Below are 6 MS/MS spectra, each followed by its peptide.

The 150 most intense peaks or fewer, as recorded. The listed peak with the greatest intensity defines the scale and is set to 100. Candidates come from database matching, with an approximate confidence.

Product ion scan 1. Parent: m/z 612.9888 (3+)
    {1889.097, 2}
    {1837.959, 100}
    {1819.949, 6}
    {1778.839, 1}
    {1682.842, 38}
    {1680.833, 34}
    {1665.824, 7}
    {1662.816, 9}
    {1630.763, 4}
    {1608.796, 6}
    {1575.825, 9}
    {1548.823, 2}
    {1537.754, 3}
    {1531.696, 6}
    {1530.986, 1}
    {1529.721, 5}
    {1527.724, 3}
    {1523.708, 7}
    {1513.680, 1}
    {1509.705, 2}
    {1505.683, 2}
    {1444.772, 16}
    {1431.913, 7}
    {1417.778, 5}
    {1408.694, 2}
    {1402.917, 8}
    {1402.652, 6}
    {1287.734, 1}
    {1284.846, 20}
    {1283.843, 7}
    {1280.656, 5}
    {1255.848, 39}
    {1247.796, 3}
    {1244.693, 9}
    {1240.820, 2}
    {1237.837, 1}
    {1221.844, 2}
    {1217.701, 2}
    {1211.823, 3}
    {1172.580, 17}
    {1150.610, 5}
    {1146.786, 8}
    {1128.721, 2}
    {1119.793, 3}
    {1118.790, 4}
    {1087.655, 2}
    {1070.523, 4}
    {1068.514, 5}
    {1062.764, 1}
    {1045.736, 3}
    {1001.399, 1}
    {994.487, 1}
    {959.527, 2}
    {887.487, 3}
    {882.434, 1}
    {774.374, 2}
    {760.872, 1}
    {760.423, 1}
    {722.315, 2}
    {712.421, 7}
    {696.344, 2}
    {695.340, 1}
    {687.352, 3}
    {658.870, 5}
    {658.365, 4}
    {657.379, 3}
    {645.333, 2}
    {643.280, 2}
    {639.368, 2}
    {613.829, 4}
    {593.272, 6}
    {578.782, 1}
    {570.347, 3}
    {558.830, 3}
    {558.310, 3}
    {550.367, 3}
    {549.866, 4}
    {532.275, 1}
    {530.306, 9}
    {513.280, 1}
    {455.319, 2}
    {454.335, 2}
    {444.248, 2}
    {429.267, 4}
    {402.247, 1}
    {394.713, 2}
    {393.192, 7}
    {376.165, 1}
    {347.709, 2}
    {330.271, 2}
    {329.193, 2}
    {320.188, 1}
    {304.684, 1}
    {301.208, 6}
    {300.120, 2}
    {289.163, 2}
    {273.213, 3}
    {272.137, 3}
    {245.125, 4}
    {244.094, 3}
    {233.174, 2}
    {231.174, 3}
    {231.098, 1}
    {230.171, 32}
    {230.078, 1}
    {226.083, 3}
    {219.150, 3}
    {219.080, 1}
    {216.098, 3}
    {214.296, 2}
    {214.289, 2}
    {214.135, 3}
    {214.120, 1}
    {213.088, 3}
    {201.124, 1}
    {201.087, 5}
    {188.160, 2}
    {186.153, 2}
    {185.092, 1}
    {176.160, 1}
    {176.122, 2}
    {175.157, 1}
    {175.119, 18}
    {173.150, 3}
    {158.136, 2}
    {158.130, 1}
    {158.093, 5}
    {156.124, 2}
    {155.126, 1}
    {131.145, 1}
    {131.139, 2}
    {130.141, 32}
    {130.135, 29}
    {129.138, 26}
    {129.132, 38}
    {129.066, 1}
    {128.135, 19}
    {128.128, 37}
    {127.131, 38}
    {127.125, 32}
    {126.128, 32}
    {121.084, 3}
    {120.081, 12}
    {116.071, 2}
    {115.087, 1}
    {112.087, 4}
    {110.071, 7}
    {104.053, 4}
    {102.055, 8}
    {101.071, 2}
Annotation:
101.071 Q immonium
102.055 E immonium
104.053 M immonium
112.087 R-NH3 immonium
126.128 tag reporter
127.125 tag reporter
127.131 tag reporter
128.128 tag reporter
128.135 tag reporter
129.132 tag reporter
129.138 tag reporter
130.135 tag reporter
130.141 tag reporter
131.139 tag reporter
131.145 tag reporter
158.093 y1-NH3
175.119 y1
176.122 y1 iso1
230.171 intact tag
231.174 intact tag iso1
245.125 y2-NH3
273.213 a1
301.208 b1
376.165 y3-NH3
393.192 y3
429.267 b2
558.310 b3
593.272 y5
658.365 b8(2+)
658.870 b8(2+) iso1
687.352 b4
696.344 y10-NH3(2+)
722.315 y6
1150.610 y8
1244.693 b7
1408.694 y10
1444.772 b9
1575.825 b10
Proposed sequence: [TMT6plex]-AQEEAK[TMT6plex]EAEMSR
Confidence: 99%
Order not shown by the fragments: A5-K6

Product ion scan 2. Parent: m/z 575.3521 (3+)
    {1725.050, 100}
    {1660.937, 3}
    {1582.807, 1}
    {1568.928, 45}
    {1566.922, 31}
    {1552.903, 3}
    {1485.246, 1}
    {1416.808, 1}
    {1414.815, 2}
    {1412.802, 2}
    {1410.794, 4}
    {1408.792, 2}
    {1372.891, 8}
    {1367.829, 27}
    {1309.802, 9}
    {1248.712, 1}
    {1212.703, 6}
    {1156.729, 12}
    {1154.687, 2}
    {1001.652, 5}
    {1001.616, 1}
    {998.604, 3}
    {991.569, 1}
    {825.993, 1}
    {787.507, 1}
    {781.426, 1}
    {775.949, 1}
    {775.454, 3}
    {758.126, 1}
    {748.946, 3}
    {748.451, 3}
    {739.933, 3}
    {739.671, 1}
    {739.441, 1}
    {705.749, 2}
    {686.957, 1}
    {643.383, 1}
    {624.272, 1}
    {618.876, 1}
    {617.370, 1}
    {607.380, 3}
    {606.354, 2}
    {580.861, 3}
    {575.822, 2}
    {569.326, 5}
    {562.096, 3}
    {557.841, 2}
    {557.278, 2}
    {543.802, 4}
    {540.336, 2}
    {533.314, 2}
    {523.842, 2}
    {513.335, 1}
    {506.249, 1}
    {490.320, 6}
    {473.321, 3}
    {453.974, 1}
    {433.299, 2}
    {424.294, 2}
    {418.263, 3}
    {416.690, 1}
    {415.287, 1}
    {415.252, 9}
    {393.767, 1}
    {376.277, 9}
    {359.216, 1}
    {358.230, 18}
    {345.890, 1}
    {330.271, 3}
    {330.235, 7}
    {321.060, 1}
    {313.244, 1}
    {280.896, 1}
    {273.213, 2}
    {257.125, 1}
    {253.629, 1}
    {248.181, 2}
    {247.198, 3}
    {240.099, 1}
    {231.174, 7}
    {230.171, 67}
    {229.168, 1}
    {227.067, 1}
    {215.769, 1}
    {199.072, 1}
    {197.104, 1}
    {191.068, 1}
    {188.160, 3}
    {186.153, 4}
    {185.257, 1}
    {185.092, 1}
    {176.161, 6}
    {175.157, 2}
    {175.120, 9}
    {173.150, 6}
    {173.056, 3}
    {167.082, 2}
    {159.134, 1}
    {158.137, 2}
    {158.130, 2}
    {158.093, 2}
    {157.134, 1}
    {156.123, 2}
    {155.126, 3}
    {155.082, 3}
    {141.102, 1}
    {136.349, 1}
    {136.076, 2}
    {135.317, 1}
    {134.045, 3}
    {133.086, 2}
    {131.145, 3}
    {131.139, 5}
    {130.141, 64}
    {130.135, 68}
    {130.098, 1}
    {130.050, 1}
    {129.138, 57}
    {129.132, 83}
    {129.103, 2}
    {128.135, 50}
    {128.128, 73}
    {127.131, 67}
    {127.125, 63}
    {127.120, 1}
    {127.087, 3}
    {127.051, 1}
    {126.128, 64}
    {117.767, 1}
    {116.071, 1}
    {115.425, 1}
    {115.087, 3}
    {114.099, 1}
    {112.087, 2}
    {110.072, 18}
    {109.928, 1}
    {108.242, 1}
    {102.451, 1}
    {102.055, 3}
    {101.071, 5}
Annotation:
101.071 Q immonium
126.128 tag reporter
127.120 tag reporter
127.125 tag reporter
127.131 tag reporter
128.128 tag reporter
128.135 tag reporter
129.132 tag reporter
129.138 tag reporter
130.135 tag reporter
130.141 tag reporter
131.139 tag reporter
131.145 tag reporter
230.171 intact tag
231.174 intact tag iso1
330.235 a1
358.230 b1
376.277 y1
415.252 b2
415.287 y2-H2O
424.294 y4(2+)
433.299 y2
490.320 y3
569.326 b4
1001.652 y6
1309.802 y10
Proposed sequence: [TMT6plex]-QGPGPGGPK[TMT6plex]GGK[TMT6plex]
Confidence: 90%
Order not shown by the fragments: P3-G4, P5-G6, G7-P8

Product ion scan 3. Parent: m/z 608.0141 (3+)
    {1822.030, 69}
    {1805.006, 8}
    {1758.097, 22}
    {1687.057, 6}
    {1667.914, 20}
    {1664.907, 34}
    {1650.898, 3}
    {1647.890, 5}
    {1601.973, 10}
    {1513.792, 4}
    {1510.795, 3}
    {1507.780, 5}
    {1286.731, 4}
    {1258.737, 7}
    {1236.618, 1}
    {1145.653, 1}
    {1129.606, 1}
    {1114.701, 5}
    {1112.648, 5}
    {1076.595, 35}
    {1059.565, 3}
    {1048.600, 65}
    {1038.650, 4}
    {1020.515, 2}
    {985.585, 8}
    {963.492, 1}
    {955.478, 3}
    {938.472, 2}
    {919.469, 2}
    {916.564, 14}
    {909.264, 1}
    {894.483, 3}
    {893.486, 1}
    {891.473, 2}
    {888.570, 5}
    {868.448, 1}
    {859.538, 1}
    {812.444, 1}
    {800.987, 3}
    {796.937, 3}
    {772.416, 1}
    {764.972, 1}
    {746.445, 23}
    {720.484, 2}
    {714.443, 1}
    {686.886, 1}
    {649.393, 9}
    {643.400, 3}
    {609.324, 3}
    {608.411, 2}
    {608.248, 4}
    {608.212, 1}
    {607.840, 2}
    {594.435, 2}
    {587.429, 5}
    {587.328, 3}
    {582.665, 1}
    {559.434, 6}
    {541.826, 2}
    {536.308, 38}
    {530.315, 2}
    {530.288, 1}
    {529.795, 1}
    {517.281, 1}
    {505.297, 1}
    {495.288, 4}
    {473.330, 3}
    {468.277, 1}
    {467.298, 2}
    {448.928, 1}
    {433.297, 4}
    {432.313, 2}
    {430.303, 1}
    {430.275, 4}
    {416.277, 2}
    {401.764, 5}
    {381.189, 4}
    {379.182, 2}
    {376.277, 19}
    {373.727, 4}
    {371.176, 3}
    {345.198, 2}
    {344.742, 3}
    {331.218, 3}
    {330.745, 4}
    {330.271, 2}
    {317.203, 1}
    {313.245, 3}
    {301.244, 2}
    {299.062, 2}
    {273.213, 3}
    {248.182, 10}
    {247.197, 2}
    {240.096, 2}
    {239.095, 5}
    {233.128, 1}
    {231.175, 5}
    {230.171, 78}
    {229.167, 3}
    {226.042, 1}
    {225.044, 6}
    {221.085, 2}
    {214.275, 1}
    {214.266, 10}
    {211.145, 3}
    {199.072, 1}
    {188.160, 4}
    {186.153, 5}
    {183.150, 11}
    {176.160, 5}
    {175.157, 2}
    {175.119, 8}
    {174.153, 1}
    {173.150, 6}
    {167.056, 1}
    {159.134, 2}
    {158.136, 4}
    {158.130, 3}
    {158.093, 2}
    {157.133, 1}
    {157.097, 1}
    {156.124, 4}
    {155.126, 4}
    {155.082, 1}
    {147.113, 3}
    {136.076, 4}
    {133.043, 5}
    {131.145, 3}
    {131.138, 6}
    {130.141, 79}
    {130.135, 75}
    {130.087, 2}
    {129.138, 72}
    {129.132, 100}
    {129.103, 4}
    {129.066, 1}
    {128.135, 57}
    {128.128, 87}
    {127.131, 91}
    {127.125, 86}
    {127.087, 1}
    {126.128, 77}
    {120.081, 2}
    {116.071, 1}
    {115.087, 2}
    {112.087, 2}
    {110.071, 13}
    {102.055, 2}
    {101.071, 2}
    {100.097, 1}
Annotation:
126.128 tag reporter
127.125 tag reporter
127.131 tag reporter
128.128 tag reporter
128.135 tag reporter
129.132 tag reporter
129.138 tag reporter
130.135 tag reporter
130.141 tag reporter
131.138 tag reporter
131.145 tag reporter
133.043 C(cam) immonium
230.171 intact tag
231.175 intact tag iso1
344.742 b2(2+)
371.176 int(C[Carbamidomethyl]PI)
373.727 y4(2+)
376.277 y1
401.764 b3(2+)
430.275 b4(2+)
529.795 b6-H2O(2+)
530.288 b6-NH3(2+)
536.308 y2
559.434 a1
587.328 b7(2+)
587.429 b1
649.393 y3
746.445 y4
859.538 b4
888.570 a5
916.564 b5
963.492 y6
1020.515 y7
1048.600 a6
1059.565 b6-NH3
1076.595 b6
1258.737 a8
1286.731 b8
1822.030 p
Proposed sequence: [TMT6plex]-K[TMT6plex]TNGGC[Carbamidomethyl]PIC[Carbamidomethyl]K[TMT6plex]
Confidence: 99%
Order not shown by the fragments: none

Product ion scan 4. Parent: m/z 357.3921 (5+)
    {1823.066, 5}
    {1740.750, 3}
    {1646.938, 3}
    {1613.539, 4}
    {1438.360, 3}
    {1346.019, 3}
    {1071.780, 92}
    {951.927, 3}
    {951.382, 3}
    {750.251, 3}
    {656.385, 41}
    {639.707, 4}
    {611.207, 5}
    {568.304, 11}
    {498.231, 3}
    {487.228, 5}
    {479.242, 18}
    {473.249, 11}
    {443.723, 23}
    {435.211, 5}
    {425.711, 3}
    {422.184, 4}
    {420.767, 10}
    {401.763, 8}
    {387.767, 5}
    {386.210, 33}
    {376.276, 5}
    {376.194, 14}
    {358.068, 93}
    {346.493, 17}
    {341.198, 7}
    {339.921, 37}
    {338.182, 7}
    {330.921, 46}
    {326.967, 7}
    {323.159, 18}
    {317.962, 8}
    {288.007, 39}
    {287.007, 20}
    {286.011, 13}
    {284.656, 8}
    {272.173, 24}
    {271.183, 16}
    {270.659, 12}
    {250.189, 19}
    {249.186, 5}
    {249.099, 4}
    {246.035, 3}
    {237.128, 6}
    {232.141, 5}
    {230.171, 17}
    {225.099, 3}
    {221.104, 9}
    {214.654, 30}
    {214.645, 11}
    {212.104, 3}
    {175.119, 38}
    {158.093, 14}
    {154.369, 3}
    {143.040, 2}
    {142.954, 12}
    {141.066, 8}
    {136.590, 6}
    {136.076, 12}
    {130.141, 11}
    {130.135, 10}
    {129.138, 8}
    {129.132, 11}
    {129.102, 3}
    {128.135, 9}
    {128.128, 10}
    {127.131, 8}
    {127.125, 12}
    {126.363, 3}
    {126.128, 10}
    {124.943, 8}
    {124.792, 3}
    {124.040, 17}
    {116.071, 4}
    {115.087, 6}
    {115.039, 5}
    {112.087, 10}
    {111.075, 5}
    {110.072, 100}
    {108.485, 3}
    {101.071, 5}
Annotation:
101.071 Q immonium
110.072 H immonium
111.075 H immonium iso1
112.087 R-NH3 immonium
126.128 tag reporter
127.125 tag reporter
127.131 tag reporter
128.128 tag reporter
128.135 tag reporter
129.132 tag reporter
129.138 tag reporter
130.135 tag reporter
130.141 tag reporter
158.093 y1-NH3
175.119 y1
230.171 intact tag
237.128 y4(2+)
284.656 b3(2+)
338.182 int(SHL)
341.198 b4(2+)
376.194 y3
473.249 y4
568.304 b3
Proposed sequence: [TMT6plex]-NSHLVQHQHPNSR
Confidence: 90%
Order not shown by the fragments: N1-H3, V5-H9, N11-S12

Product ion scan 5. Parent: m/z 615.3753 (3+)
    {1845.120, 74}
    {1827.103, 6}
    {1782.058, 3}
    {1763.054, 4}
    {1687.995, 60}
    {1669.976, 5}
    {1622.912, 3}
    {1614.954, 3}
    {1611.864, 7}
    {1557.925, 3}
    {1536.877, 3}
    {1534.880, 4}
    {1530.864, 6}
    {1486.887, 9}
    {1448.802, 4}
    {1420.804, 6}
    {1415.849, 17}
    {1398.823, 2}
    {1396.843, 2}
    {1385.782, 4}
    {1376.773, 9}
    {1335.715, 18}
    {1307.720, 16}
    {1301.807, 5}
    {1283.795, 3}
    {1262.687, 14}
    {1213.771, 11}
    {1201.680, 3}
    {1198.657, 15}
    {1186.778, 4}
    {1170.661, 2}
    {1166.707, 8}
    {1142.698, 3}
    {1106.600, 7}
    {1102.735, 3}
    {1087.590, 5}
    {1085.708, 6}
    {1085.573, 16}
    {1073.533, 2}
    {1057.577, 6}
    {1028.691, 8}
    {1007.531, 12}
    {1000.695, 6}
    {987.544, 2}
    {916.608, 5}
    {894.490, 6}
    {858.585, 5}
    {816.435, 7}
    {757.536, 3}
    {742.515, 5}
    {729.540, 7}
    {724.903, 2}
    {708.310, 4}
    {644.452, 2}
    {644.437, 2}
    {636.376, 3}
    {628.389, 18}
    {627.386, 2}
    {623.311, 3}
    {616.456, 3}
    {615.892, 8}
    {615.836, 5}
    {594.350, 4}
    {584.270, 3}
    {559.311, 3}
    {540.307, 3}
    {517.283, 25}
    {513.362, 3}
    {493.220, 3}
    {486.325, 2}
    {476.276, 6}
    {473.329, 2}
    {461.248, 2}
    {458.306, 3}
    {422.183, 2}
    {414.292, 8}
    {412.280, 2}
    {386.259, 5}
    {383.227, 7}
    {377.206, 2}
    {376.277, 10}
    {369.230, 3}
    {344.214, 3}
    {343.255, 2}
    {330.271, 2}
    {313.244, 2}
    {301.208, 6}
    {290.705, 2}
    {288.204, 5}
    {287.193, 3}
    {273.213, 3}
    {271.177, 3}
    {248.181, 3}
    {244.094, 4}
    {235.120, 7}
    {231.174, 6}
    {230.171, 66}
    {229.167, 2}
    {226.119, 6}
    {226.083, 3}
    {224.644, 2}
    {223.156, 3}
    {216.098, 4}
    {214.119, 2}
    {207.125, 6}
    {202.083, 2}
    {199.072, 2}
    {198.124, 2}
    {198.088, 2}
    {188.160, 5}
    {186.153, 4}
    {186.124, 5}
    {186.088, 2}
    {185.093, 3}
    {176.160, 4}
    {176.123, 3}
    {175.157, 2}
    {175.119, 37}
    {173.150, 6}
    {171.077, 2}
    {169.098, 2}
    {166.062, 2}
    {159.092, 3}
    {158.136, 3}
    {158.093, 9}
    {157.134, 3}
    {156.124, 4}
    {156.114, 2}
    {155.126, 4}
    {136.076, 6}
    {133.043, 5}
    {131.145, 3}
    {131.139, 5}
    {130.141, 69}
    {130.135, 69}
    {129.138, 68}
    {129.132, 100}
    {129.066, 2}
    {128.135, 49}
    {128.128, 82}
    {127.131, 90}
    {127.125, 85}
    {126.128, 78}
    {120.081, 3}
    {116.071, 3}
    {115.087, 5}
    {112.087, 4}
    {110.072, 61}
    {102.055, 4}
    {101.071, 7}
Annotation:
101.071 Q immonium
112.087 R-NH3 immonium
126.128 tag reporter
127.125 tag reporter
127.131 tag reporter
128.128 tag reporter
128.135 tag reporter
129.132 tag reporter
129.138 tag reporter
130.135 tag reporter
130.141 tag reporter
131.139 tag reporter
131.145 tag reporter
158.093 y1-NH3
175.119 y1
176.123 y1 iso1
230.171 intact tag
231.174 intact tag iso1
271.177 y2-NH3
287.193 b1
288.204 y2
458.306 b5(2+)
644.452 b2
729.540 a3
757.536 b3
816.435 y8
858.585 b4
1000.695 a6
1028.691 b6
1085.708 b7
1087.590 y11
1213.771 b8
1396.843 b10-H2O
1557.925 y13
Proposed sequence: [TMT6plex]-GK[TMT6plex]LTGLGQSNAALR
Confidence: 90%
Order not shown by the fragments: S9-A12

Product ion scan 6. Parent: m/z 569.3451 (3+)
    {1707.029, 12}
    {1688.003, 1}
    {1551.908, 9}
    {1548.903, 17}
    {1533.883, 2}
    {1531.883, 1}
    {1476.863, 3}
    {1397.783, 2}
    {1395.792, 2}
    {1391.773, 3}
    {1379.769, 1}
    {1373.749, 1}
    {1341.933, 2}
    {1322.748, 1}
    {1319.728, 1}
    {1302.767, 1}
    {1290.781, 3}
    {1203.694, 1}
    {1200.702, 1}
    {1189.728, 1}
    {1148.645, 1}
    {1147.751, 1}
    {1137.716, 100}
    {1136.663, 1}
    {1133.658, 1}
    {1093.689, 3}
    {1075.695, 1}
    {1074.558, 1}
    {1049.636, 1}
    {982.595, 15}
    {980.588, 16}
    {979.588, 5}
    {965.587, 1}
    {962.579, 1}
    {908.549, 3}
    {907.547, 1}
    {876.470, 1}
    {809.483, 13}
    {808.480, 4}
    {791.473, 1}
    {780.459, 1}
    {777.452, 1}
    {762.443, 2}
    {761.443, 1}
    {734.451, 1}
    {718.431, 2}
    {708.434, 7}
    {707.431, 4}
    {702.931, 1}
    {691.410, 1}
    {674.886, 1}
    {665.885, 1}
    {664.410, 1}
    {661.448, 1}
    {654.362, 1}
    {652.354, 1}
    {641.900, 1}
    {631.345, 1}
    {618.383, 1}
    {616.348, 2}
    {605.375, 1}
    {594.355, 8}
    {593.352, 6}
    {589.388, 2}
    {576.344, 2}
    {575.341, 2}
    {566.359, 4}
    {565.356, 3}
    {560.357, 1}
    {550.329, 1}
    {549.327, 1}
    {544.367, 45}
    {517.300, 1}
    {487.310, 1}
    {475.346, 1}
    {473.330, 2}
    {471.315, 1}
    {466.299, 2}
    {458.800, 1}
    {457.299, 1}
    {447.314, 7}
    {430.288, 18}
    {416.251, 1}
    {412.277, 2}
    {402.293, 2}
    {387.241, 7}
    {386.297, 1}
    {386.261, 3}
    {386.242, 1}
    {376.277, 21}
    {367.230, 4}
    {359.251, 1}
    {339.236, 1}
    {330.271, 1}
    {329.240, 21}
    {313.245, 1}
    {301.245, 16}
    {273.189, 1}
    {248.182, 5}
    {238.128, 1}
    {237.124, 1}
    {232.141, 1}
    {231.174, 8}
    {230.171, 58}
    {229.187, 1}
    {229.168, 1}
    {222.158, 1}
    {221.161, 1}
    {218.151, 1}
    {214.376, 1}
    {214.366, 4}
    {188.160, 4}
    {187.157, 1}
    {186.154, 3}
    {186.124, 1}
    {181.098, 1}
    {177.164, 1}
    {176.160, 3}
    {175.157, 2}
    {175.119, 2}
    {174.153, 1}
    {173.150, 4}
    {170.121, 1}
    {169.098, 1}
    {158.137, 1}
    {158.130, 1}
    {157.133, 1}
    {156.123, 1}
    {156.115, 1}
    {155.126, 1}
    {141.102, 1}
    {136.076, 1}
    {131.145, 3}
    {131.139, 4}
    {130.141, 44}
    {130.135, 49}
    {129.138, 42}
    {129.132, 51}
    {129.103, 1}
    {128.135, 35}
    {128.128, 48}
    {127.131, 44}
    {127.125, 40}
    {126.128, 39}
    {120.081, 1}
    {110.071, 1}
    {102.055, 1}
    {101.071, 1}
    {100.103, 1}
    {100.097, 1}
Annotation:
102.055 E immonium
126.128 tag reporter
127.125 tag reporter
127.131 tag reporter
128.128 tag reporter
128.135 tag reporter
129.132 tag reporter
129.138 tag reporter
130.135 tag reporter
130.141 tag reporter
131.139 tag reporter
131.145 tag reporter
230.171 intact tag
231.174 intact tag iso1
359.251 y1-NH3
376.277 y1
416.251 b1
475.346 y2
517.300 b2
589.388 y3
616.348 b6(2+)
631.345 b3
665.885 b7(2+)
718.431 y4
1075.695 y5
1189.728 y6
1290.781 y7
Proposed sequence: [TMT6plex]-WTNK[TMT6plex]ENVK[TMT6plex]
Confidence: 90%
Order not shown by the fragments: none

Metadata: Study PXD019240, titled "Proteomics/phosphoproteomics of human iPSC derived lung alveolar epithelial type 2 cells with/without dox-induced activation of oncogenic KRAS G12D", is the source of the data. Taxon: Homo sapiens. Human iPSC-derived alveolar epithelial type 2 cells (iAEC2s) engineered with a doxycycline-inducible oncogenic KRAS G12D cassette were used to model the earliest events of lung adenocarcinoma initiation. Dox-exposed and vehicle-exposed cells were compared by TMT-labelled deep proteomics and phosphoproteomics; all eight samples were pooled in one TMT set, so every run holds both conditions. Tryptic digestion, TMT 10-plex labelling of eight samples, pooling, basic reversed-phase HPLC into 12 fractions; each fraction analysed directly for proteome and after phosphopeptide enrichment; HCD on Q Exactive HF-X; MaxQuant/Andromeda peak lists. The peptides result from digestion with trypsin. Which instrument? Q Exactive HF-X. Multiply charged fragments may be listed at their singly charged m/z, since the data were charge-deconvoluted.